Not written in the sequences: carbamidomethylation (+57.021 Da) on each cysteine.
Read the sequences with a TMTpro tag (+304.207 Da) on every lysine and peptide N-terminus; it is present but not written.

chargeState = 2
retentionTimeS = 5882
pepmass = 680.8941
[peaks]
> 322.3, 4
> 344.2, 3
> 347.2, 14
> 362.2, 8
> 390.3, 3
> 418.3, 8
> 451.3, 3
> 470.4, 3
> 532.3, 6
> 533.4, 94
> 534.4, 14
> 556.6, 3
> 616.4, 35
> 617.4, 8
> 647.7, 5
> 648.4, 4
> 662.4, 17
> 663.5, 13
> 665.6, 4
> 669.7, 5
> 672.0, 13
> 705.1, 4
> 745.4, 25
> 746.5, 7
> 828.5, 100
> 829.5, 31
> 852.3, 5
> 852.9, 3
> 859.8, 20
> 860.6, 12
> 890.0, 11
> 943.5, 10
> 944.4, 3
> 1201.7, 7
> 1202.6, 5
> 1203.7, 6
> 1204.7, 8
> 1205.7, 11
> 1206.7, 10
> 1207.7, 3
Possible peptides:
1. IDPDQTVIR: 0.90
Molecular formula: C53[13C]7H102N14[15N]2O19; Theoretical neutral mass: 1359.7683 Da; Precursor error: +3.9 ppm; Matched intensity: 65%; Backbone bonds with an ion: 3 of 8; Source protein: Zinc finger FYVE domain-containing protein 16 (ZFYVE16, Q7Z3T8); Position in protein: 456-464; Organism: Homo sapiens; Order not fixed by the main ion series: P3-D4, Q5-R9
Annotation: 616.4 is y5+ | 828.5 is y7+ +PD | 943.5 is y8+ +D | 418.3 is b1+ +I | 533.4 is b2+ +D | 745.4 is b4+ +PD | 470.4 is y4-H2O+ | 390.3 is a1+ | 672.0 is precursor-H2O++ | 534.4 is b2+ isotope | 617.4 is y5+ isotope | 746.5 is b4+ isotope | 829.5 is y7+ isotope | 944.4 is y8+ isotope

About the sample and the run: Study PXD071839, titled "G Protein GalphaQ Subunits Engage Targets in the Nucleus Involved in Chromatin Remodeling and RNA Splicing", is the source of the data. The analysed material came from Homo sapiens. Sample conditions: strain: HEK293A; material: cells; extract: streptavidin pulldown of biotinylated proteins; multiplexed conditions: Galphaq(Q209L)-TurboID, Galphaq(wild type)-TurboID, TurboID-CaaX control. The proteins underwent trypsin digestion. The peptide ions were fragmented by CID; the mass spectrometer was Orbitrap Fusion. Low-resolution MS/MS; allow 0.5 m/z on fragment masses.